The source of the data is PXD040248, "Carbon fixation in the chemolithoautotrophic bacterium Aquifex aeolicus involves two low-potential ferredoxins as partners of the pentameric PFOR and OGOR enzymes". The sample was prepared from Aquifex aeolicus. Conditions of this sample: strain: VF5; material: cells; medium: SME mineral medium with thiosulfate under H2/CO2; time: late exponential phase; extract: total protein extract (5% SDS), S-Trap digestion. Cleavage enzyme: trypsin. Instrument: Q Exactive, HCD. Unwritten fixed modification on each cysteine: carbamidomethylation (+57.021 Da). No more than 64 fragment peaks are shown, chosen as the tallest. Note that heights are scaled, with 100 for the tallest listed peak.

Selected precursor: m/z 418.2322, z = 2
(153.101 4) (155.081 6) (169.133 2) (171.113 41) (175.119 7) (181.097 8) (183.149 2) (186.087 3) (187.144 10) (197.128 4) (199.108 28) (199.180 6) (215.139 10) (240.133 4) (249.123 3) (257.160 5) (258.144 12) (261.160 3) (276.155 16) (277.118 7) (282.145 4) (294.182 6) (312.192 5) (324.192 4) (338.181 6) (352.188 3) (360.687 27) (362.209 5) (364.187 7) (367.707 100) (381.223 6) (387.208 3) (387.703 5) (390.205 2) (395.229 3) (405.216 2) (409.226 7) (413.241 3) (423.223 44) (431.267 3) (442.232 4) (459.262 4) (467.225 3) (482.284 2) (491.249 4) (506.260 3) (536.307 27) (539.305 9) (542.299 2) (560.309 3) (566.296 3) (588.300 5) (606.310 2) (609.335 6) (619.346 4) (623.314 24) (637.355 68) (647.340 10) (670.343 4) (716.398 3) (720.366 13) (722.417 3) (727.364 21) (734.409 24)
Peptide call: TPTIFEK 99%
Modifications: none
Chemical formula: C39H62N8O12
Monoisotopic mass: 834.4487 Da
Precursor error: +1.3 ppm
Matched intensity: 69%
Bonds covered: 5 of 6
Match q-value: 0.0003
Protein match: UTP--glucose-1-phosphate uridylyltransferase (galF, O67602)
Protein's organism: Aquifex aeolicus
Peptide ends: one end was not made by the enzyme
Peak labels: [(171.11, "a2"), (181.10, "b2-H2O"), (187.14, "int. TI-CO"), (197.13, "int. TI-H2O"), (199.11, "b2"), (215.14, "int. TI"), (249.12, "int. FE-CO"), (258.14, "y2-H2O"), (261.16, "int. IF"), (276.16, "y2"), (277.12, "int. FE"), (282.15, "b3-H2O"), (294.18, "int. PTI-H2O"), (312.19, "int. PTI"), (362.21, "int. TIF"), (367.71, "y6++"), (390.21, "int. IFE"), (395.23, "b4-H2O"), (405.22, "y3-H2O"), (409.23, "prec-H2O++"), (413.24, "b4"), (423.22, "y3"), (459.26, "int. PTIF"), (491.25, "int. TIFE"), (536.31, "y4"), (542.30, "b5-H2O"), (560.31, "b5"), (588.30, "int. PTIFE"), (619.35, "y5-H2O"), (637.36, "y5"), (716.40, "y6-H2O"), (734.41, "y6")]